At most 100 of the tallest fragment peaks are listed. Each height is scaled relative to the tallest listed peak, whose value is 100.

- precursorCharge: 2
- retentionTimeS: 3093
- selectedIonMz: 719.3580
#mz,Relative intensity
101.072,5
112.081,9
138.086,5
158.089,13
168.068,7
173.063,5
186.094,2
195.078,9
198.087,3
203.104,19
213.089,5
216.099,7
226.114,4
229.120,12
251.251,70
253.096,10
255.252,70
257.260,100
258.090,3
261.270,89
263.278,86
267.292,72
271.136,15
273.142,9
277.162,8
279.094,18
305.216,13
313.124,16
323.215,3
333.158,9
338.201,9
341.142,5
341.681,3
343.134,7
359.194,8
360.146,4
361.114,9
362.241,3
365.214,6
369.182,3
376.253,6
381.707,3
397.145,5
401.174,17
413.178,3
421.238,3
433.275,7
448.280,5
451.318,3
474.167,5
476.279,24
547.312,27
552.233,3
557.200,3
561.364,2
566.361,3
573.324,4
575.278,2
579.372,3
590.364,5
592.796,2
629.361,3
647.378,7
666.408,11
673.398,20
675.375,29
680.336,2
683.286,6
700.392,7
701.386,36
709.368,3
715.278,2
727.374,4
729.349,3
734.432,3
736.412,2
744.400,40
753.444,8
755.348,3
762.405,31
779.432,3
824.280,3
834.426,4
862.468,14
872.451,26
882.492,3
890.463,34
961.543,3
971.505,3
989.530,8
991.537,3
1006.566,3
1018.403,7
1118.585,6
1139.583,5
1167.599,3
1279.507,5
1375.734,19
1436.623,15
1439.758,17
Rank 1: (+304.21)-AGNQSQVETEA (high, 99%)
Modifications: a TMTpro tag on the N-terminus; Elemental formula: C52[13C]7H97N15[15N]2O24; Monoisotopic mass: 1436.7068 Da; Error: -3.7 ppm; Matched intensity: 20%; Cleavages seen: 8 of 10; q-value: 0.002; Order not shown by the fragments: T9-A11
Ions assigned:
101.072 → Imm-Q
305.216 → whole tag
376.253 → b1+
433.275 → b2+
547.312 → b3+
647.378 → a4+
675.375 → b4+
744.400 → b5-H2O+
762.405 → b5+
862.468 → a6+
872.451 → b6-H2O+
890.463 → b6+
961.543 → a7+
971.505 → b7-H2O+
989.530 → b7+
1118.585 → b8+

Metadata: Species of origin: Cricetulus griseus. The sample: run type: fraction series; strain: CHO-K1 GS; material: cells; extract: tryptic peptides, high pH reversed-phase fraction; fraction: fraction 1. Digested with trypsin. Spectra were acquired on timsTOF Pro.